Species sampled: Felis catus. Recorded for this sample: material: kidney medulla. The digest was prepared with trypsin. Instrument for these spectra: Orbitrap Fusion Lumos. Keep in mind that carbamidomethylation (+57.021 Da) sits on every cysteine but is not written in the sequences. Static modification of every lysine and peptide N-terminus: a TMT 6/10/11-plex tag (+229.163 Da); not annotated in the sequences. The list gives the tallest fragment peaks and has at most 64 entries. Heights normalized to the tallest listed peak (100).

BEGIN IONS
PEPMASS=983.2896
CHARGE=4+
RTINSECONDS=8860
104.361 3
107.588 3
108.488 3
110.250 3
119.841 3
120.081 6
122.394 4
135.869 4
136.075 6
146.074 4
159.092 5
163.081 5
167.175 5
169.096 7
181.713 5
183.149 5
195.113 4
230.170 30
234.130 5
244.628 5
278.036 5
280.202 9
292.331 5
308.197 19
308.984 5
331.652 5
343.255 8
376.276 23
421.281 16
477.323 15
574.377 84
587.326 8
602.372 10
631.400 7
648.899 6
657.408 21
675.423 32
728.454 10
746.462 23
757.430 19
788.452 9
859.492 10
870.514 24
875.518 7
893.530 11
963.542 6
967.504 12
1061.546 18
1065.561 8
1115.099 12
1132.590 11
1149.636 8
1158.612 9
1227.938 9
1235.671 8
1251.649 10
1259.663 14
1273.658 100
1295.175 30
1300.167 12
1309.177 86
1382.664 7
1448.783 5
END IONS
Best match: LTGTWASDAYSPQGLRPVVSTEAPPIIFATPTK (0.99)
Monoisotopic mass: 3929.1344 Da; Explained intensity: 72%; Cleavages seen: 18 of 32; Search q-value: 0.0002; Protein match: Cytochrome c oxidase subunit 7A2 like (COX7A2L, A0ABI7Z4C6); Organism: Felis catus; Order not fixed by the main ion series: T2-T4, S7-D8, Y10-R16, P17-V18, T21-E22, P24-I27
Ion assignments: Imm-F (120.08), Imm-Y (136.08), Imm-W (159.09), int. AP (169.10), int. PP (195.11), cleaved tag (230.17), int. PPI (308.20), b(1) (343.26), y(1) (376.28), int. PPII (421.28), y(2) (477.32), y(3) (574.38), b(4) (602.37), y(10)-17^2 (648.90), y(10)^2 (657.41), y(4) (675.42), y(5)-18 (728.45), y(5) (746.46), b(5) (788.45), b(6) (859.49), y(6)-18 (875.52), y(6) (893.53), b(16)^2 (967.50), b(8) (1061.55), b(18)^2 (1065.56), b(19)^2 (1115.10), b(9) (1132.59), b(20)^2 (1158.61), b(22)^2 (1273.66), b(23)-18^2 (1300.17), b(23)^2 (1309.18)